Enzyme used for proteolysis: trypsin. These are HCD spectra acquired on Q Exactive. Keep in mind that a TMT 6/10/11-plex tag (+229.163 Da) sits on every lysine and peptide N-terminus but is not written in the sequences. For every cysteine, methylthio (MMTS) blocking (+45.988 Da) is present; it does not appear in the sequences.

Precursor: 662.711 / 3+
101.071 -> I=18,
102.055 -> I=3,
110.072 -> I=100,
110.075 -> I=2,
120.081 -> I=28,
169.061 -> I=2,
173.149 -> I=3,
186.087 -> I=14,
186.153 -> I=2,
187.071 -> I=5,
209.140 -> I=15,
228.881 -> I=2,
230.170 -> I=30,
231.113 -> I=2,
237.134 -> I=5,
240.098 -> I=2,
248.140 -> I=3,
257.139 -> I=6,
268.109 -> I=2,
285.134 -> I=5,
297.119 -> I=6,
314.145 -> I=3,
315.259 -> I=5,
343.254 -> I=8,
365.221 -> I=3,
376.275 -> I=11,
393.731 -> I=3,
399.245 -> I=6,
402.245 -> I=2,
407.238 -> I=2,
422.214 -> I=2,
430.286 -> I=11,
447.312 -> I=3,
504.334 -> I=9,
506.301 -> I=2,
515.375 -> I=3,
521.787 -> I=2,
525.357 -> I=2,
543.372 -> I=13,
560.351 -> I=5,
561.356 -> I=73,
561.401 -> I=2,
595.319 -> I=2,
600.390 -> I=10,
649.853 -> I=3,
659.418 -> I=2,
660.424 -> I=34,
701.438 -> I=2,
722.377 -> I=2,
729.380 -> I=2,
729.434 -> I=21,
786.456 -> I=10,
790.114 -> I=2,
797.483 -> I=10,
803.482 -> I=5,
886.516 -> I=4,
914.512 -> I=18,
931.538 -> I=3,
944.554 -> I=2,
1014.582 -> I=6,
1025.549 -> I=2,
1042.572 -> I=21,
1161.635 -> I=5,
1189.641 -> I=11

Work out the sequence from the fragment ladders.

Charge 3+ and m/z 662.711 put the neutral mass of the precursor at 1985.111 Da.

y series, reading in from the C-terminus, initial value water plus a proton (19.018):
y1 376.275: +357.257 = K(+229.16)
y2 447.312: +71.037 = A
y3 504.334: +57.022 = G
y4 561.356: +57.022 = G
y5 660.424: +99.068 = V
y6 797.483: +137.059 = H
y7 944.554: +147.071 = F
Difference between MH+ and the last y ion: 1041.56 = a stretch of undetermined residues

The b ions, taken from the N-terminus, build up from a proton (1.007):
b1 343.254: +342.247 = L/I with the terminal +229.16
b2 430.286: +87.032 = S
b3 543.372: +113.086 = L/I
b4 600.390: +57.018 = G
b5 729.434: +129.044 = E
b6 786.456: +57.022 = G
b7 914.512: +128.056 = Q
b8 1042.572: +128.060 = Q
b9 1189.641: +147.069 = F

The matched peptide is LSIGEGQQFHVGGAK, calculated mass 1985.110 Da. Telling L from I takes more than these masses.

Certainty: near certain
Explained peaks: 101.07 is imm. Q | 102.06 is imm. E | 110.07 is imm. H | 120.08 is imm. F | 169.06 is internal GE-H2O | 186.09 is internal GQ | 187.07 is internal GE | 209.14 is internal HV-CO | 230.17 is cleaved tag | 237.13 is internal HV | 257.14 is internal FH-CO | 285.13 is internal FH | 314.15 is internal GQQ | 315.26 is a1 | 343.25 is b1 | 376.28 is y1 | 399.25 is y6++ | 430.29 is b2 | 447.31 is y2 | 504.33 is y3 | 515.38 is a3 | 525.36 is b3-H2O | 543.37 is b3 | 561.36 is y4 | 600.39 is b4 | 660.42 is y5 | 701.44 is a5 | 722.38 is y12++ | 729.43 is b5 | 786.46 is b6 | 797.48 is y6 | 886.52 is a7 | 914.51 is b7 | 944.55 is y7 | 1014.58 is a8 | 1025.55 is b8-NH3 | 1042.57 is b8 | 1189.64 is b9